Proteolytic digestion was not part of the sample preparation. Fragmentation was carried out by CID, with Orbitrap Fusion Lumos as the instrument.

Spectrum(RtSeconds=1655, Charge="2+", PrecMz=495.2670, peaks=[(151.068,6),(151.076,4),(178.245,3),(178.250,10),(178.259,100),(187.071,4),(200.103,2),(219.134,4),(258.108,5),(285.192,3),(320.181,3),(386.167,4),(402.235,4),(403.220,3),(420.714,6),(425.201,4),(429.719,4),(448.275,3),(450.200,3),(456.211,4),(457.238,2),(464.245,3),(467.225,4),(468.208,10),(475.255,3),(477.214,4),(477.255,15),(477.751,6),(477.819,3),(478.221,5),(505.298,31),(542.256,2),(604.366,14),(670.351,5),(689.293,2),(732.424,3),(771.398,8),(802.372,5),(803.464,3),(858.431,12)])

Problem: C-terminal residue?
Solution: That is leucine or isoleucine (L/I).

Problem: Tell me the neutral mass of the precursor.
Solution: Applying (m/z − 1.00728) × 2 yields 988.519 Da.

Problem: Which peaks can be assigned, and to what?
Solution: 187.071 b2, 200.103 AQ internal, 219.134 y2, 258.108 b3, 285.192 VGK internal, 320.181 y3, 386.167 b4, 402.235 y8²⁺, 420.714 b9-H2O²⁺, 429.719 b9²⁺, 448.275 y4, 467.225 b5-H2O, 468.208 b5-NH3, 505.298 y5, 542.256 b6, 604.366 y6, 670.351 b7, 732.424 y7, 771.398 b8, 803.464 y8, 858.431 b9

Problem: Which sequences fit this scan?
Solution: GEAQVGKTSL (almost certain)

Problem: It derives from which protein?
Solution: Mitochondrial Rho GTPase 2 (RHOT2, Q8IXI1), residues 11 to 20.